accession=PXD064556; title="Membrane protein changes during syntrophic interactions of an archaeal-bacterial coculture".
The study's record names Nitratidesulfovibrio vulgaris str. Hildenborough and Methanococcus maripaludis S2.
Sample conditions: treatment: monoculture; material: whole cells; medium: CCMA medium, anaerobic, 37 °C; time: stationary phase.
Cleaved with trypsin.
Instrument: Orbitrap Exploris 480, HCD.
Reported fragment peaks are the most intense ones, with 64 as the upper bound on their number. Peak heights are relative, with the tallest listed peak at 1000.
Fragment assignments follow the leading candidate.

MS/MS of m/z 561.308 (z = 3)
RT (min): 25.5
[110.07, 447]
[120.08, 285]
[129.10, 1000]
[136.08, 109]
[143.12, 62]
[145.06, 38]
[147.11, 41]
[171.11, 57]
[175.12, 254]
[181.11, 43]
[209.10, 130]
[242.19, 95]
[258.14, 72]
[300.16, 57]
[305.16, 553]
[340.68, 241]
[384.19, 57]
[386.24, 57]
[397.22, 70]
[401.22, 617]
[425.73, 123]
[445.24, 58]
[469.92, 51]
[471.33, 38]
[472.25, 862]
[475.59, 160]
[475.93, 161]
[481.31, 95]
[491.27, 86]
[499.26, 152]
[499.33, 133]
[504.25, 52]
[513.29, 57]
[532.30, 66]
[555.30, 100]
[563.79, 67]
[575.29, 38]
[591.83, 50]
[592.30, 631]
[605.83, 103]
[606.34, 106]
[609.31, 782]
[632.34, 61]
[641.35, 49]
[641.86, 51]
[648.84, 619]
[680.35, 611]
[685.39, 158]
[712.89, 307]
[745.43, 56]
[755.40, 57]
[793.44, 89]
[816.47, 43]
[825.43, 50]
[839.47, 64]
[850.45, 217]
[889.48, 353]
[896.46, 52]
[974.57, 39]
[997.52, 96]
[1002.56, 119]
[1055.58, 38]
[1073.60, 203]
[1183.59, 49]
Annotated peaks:
| m/z | ion |
|---|---|
| 175.12 | y1 +R |
| 401.22 | y3 +PE |
| 472.25 | y4 +A |
| 609.31 | y5 +H |
| 305.16 | y5^2+ |
| 680.35 | y6 +A |
| 340.68 | y6^2+ |
| 793.44 | y7 +L |
| 397.22 | y7^2+ |
| 850.45 | y8 +G |
| 425.73 | y8^2+ |
| 997.52 | y9 +F |
| 499.26 | y9^2+ |
| 563.79 | y10^2+ +E |
| 1183.59 | y11 +G |
| 592.30 | y11^2+ |
| 648.84 | y12^2+ +L |
| 712.89 | y13^2+ +K |
| 475.59 | y13^3+ |
| 513.29 | y14^3+ +L |
| 532.30 | y15^3+ +G |
| 145.06 | b2 +SG |
| 258.14 | b3 +L |
| 386.24 | b4 +K |
| 499.33 | b5 +L |
| 685.39 | b7 +GE |
| 889.48 | b9 +FG |
| 445.24 | b9^2+ |
| 1002.56 | b10 +L |
| 1073.60 | b11 +A |
| 605.83 | b12^2+ +H |
| 641.35 | b13^2+ +A |
| 384.19 | y3-NH3 |
| 481.31 | b5-H2O |
| 1055.58 | b11-H2O |
| 471.33 | a5 |
| 974.57 | a10 |
| 555.30 | prec-H2O^3+ |
| 143.12 | int. GL-CO |
| 171.11 | int. GL |
| 181.11 | int. AH-CO |
| 209.10 | int. AH |
| 242.19 | int. LK |
| 300.16 | int. LGE |
| 110.07 | imm. H |
| 120.08 | imm. F |
| 475.93 | y13^3+ isotope |
| 606.34 | b12^2+ isotope |
| 641.86 | b13^2+ isotope |
Sequence: SGLKLGEFGLAHAPER
Probability: 0.99
PTMs: none
Intensity explained: 84%
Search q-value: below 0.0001
From protein: UDP-N-acetyl-D-mannosamine dehydrogenase (MMP0353, Q6M0B8)
Measured neutral mass: 1680.902 Da
Residues whose order the peaks leave open: P14-E15